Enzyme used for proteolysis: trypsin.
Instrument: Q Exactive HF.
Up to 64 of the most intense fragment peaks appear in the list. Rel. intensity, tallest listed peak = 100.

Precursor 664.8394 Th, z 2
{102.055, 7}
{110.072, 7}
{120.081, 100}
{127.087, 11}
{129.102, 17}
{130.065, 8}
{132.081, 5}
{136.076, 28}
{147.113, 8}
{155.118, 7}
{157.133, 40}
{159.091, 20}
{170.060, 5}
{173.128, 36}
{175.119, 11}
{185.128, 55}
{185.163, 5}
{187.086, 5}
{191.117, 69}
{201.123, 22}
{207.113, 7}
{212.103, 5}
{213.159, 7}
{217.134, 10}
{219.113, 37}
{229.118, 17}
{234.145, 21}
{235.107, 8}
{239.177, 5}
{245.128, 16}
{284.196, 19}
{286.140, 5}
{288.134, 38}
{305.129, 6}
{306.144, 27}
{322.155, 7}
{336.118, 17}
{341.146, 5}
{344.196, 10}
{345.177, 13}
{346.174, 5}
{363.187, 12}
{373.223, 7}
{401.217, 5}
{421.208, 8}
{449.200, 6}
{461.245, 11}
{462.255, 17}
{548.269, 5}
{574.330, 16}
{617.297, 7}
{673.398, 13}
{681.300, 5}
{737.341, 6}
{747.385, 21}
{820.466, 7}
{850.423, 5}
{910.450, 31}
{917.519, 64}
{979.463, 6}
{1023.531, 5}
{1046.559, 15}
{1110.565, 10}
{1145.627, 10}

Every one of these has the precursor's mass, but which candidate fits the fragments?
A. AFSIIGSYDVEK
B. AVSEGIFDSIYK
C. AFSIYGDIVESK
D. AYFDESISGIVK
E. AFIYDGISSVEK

The answer is C, AFSIYGDIVESK. Ion types: b and y; matched: 6 for A, 1 for B, 10 for C, 2 for D and 4 for E.

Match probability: 99%
Peak labels: 147.113 [y1+] | 234.145 [y2+] | 363.187 [y3+] | 462.255 [y4+] | 747.385 [y7+] | 910.450 [y8+] | 1023.531 [y9+] | 1110.565 [y10+] | 219.113 [b2+] | 306.144 [b3+] | 129.102 [y1-H2O+] | 345.177 [y3-H2O+] | 288.134 [b3-H2O+] | 401.217 [b4-H2O+] | 191.117 [a2+] | 173.128 [int SI-CO] | 185.163 [int IV-CO] | 201.123 [int SI] | 207.113 [int FS-CO] | 213.159 [int IV] | 229.118 [int DI] | 235.107 [int FS] | 286.140 [int GDI] | 336.118 [int YGD] | 421.208 [int SIYG] | 449.200 [int IYGD] | 102.055 [E immonium] | 120.081 [F immonium] | 136.076 [Y immonium]